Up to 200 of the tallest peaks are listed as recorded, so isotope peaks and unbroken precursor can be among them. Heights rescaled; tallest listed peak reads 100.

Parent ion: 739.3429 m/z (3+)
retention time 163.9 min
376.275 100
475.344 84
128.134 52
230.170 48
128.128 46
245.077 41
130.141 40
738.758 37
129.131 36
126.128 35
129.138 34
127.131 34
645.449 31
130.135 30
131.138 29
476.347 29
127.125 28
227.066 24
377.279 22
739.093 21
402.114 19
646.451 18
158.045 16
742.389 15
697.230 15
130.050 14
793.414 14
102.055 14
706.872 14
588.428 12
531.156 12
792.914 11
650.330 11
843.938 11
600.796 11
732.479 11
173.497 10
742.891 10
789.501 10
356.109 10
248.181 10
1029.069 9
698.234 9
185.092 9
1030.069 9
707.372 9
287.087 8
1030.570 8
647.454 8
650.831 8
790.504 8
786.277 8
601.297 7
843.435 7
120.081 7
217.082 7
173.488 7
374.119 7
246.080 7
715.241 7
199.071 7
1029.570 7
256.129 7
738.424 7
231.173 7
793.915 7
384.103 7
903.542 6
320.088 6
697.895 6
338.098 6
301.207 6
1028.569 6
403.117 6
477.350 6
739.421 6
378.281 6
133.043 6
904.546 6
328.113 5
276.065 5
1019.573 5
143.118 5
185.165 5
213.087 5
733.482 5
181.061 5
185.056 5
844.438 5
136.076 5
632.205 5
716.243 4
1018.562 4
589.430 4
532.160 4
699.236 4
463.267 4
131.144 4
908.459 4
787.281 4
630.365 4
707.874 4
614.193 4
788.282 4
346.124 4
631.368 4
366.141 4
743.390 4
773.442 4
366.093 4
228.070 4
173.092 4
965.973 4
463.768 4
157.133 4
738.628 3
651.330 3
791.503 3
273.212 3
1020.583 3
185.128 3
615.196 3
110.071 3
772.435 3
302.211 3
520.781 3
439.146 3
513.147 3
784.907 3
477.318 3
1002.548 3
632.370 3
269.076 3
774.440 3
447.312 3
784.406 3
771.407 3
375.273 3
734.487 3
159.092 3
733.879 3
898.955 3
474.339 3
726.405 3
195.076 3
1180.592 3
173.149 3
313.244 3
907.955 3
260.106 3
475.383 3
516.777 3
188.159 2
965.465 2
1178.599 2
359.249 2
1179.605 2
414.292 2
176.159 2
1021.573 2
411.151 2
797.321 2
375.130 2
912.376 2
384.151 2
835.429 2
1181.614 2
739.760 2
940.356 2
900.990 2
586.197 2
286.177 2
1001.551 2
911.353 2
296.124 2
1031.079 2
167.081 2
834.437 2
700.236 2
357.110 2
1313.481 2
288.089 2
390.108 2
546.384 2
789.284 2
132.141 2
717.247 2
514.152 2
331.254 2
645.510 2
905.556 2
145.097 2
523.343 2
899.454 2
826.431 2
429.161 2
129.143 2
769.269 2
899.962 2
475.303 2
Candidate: [+42.0106]-DEWGYRC[+57.0215]RFHEDFK[+229.1629] [very likely]
PTMs: acetylation on the N-terminus, carbamidomethylation on C7 and a TMT 6/10/11-plex tag on K14
Elemental formula: C97[13C]4H139N26[15N]O28S
Theoretical neutral mass: 2215.0108 Da
Backbone bonds with an ion: 4 of 13
Observed mass: 2215.007 Da
Assignments: 376.275 = y1, 128.134 = reporter ion, 230.170 = cleaved tag, 128.128 = reporter ion, 130.141 = reporter ion, 129.131 = reporter ion, 126.128 = reporter ion, 129.138 = reporter ion, 127.131 = reporter ion, 130.135 = reporter ion, 131.138 = reporter ion, 127.125 = reporter ion, 377.279 = y1 M+1, 158.045 = b1, 102.055 = imm. E, 287.087 = b2, 120.081 = imm. F, 231.173 = cleaved tag M+1, 378.281 = y1 M+2, 133.043 = imm. C(cam), 136.076 = imm. Y, 131.144 = reporter ion, 965.973 = y12^2 M+1, 110.071 = imm. H, 269.076 = b2-H2O, 159.092 = imm. W, 965.465 = y12^2, 359.249 = y1-NH3, 288.089 = b2 M+1, 132.141 = reporter ion M+1, 523.343 = y2, 129.143 = reporter ion

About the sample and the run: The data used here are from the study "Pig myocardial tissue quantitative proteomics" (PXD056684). Species sampled: Sus scrofa domesticus. The study asks how low cumulative doses of doxorubicin affect the myocardium of pigs with pre-existing left ventricular pressure overload from aortic banding. Sixteen pigs were split into control, doxorubicin, banding and banding plus doxorubicin groups, and the heart tissue was analysed by TMT10plex quantitative proteomics, with groups mixed within each multiplex run. Peptides were produced with trypsin as the protease. Fragmentation by HCD; spectra measured on Orbitrap Fusion.